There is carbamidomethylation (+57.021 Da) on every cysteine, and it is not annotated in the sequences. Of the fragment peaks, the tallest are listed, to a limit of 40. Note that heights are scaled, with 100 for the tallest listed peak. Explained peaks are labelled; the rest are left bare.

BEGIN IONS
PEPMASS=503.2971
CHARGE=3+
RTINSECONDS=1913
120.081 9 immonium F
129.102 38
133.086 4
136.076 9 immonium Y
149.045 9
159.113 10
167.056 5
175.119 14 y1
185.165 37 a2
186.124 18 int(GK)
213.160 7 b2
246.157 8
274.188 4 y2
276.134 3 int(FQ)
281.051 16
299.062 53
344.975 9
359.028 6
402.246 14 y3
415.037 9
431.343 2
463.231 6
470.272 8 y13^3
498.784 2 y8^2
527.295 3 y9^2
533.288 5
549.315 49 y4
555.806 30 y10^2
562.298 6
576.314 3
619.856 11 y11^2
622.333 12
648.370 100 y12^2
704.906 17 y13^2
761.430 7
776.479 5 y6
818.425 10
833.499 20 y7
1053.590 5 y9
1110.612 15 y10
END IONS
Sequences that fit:
  VLGKGGYGKVFQVR | 99%
Molecular formula: C70H114N20O17 | Explained intensity: 64% | Cleavages seen: 12 of 13 | Stretches of unproven order: K9-V10

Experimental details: The sample under study is from Homo sapiens. Peptides were generated by digestion with trypsin. The fragmentation method was HCD.